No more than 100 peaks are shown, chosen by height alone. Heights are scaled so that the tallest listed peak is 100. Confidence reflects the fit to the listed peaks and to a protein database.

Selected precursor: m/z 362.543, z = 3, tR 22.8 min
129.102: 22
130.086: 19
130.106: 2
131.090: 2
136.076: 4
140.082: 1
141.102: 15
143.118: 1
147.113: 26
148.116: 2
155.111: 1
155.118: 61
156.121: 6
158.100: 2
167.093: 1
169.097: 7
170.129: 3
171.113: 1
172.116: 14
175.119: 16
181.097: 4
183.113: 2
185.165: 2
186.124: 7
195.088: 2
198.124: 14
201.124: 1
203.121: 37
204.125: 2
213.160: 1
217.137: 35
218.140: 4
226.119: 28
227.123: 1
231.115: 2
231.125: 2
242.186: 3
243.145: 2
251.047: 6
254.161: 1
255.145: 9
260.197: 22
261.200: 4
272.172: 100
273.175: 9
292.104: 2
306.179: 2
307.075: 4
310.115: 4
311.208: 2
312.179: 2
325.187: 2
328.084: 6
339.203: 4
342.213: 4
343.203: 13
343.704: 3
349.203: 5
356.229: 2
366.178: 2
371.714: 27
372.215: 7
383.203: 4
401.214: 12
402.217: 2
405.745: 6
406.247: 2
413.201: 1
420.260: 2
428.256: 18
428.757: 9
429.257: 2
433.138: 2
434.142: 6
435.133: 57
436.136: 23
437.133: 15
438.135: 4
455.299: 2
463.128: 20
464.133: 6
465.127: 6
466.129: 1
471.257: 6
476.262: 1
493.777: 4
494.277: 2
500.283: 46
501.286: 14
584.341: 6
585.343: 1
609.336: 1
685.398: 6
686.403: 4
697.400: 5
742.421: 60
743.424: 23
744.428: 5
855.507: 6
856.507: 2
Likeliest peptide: VMIGK[+57.0215]VEPR, 75%
Neutral mass: 1084.607 Da
Peaks accounted for: 175.119 y1 +R, 272.172 y2 +P, 500.283 y4 +VE, 742.421 y6 +GK[+57.0215], 371.714 y6(2+), 855.507 y7 +I, 428.256 y7(2+), 493.777 y8(2+) +M, 231.115 b2 +VM, 343.203 b6(2+), 254.161 y2-H2O, 255.145 y2-NH3, 383.203 y3-H2O, 203.121 a2, 143.118 int IG-CO, 171.113 int IG, 243.145 int GK[+57.0215], 342.213 int GK[+57.0215]V, 356.229 int IGK[+57.0215], 455.299 int IGK[+57.0215]V, 471.257 int GK[+57.0215]VE, 204.125 a2 M+1, 273.175 y2 M+1, 343.704 b6(2+) M+1, 372.215 y6(2+) M+1, 428.757 y7(2+) M+1, 429.257 y7(2+) M+2, 494.277 y8(2+) M+1, 501.286 y4 M+1, 743.424 y6 M+1, 744.428 y6 M+2, 856.507 y7 M+1

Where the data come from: The sample was prepared from Saccharomyces cerevisiae. Sample details: strain: BY4742 derivative; material: purified oligosaccharyltransferase complex; genotype: OST3 complex only (ost6 deletion, OST3 overexpression, OST4-1D4 tag); extract: tryptic peptides, EndoH deglycosylated. Digestion enzyme: trypsin. Peptides were fragmented with HCD and the spectra were recorded on Q Exactive.